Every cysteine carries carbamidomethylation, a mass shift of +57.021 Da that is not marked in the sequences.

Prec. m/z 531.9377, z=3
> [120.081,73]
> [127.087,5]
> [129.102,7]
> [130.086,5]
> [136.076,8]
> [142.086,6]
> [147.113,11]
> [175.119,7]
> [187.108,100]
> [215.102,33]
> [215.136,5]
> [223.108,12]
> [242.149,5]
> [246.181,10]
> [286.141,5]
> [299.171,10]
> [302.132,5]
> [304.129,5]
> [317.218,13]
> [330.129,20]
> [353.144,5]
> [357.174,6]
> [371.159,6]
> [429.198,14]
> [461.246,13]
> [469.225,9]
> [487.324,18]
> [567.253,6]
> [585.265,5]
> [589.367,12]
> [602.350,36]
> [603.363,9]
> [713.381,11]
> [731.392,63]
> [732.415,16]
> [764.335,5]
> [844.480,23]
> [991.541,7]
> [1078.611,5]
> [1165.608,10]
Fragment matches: 147.11: y1 +K, 246.18: y2 +V, 317.22: y3 +A, 487.32: y5 +GL, 602.35: y6 +D, 731.39: y7 +E, 844.48: y8 +L, 991.54: y9 +F, 1165.61: y11 +SS, 215.10: b2 +DV, 330.13: b3 +D, 429.20: b4 +V, 129.10: y1-H2O, 130.09: y1-NH3, 713.38: y7-H2O, 187.11: a2, 302.13: a3, 242.15: int GLA, 286.14: int DGL, 357.17: int DGLA, 120.08: Imm-F
Sequences that fit: {"DVDVSSFLEDGLAVK": "very high"}
Modified residues: none; Formula: C70H112N16O26; Theoretical neutral mass: 1592.7934 Da; Precursor error: -1.3 ppm

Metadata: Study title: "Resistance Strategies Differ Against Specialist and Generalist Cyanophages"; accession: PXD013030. Sample conditions: organism: Synechococcus; treatment: uninfected. The protein sample was treated with trypsin for digestion. The mass spectrometer used was Q Exactive, with HCD as the fragmentation method.